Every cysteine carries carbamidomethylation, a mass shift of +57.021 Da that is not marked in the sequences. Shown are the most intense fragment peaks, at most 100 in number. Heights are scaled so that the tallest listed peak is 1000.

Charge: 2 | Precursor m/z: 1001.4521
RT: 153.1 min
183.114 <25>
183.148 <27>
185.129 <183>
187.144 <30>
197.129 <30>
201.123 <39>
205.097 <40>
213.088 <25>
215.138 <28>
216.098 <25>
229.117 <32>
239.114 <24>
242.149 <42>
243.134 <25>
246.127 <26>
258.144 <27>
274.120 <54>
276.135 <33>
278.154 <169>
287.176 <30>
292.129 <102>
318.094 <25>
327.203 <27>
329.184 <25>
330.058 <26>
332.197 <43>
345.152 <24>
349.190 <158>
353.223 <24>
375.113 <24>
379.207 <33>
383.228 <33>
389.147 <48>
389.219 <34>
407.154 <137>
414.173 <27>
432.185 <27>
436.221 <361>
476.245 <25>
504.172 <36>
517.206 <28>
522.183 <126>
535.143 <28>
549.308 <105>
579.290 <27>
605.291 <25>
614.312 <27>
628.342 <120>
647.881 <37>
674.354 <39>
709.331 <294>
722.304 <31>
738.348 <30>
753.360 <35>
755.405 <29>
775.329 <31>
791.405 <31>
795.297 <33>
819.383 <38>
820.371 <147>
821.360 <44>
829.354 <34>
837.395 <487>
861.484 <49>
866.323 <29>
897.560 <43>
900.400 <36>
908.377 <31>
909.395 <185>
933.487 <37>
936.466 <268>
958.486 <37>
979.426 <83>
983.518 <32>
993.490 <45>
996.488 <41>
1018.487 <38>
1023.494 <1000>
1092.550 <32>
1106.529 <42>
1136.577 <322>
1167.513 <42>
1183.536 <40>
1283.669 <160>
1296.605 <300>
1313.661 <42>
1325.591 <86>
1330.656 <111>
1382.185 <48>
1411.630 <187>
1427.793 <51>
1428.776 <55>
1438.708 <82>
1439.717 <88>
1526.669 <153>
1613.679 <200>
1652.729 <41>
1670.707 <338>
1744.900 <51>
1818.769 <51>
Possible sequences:
1. ALFGSDDCLSVQCLSAMK [99%]
Protein match: Asparagine synthetase [glutamine-hydrolyzing] (ASNS, P08243) | Protein positions: 6-23 | Residues the ladder does not order: A1-L2, M17-K18
What each peak is: {"int LS-H2O": 183.114, "b2+": 185.129, "int LS": 201.123, "int FG": 205.097, "int CL-CO": 246.127, "int CL": 274.120, "y2+": 278.154, "int FGS": 292.129, "int SDD": 318.094, "b3+": 332.197, "y3+": 349.190, "int GSDD": 375.113, "int DCL": 389.147, "b4+": 389.219, "int FGSD": 407.154, "y4+": 436.221, "b5+": 476.245, "int DDCL": 504.172, "y5+": 549.308, "y6+": 709.331, "y7-H2O+": 819.383, "y7-NH3+": 820.371, "y7+": 837.395, "b8+": 866.323, "y16-H2O++": 900.400, "y16++": 909.395, "y8+": 936.466, "b9+": 979.426, "y9+": 1023.494, "y10+": 1136.577, "y11+": 1296.605, "y12+": 1411.630, "y13+": 1526.669, "y14+": 1613.679, "y15-H2O+": 1652.729, "y15+": 1670.707}

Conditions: Organism: Homo sapiens. Fragmentation | HCD.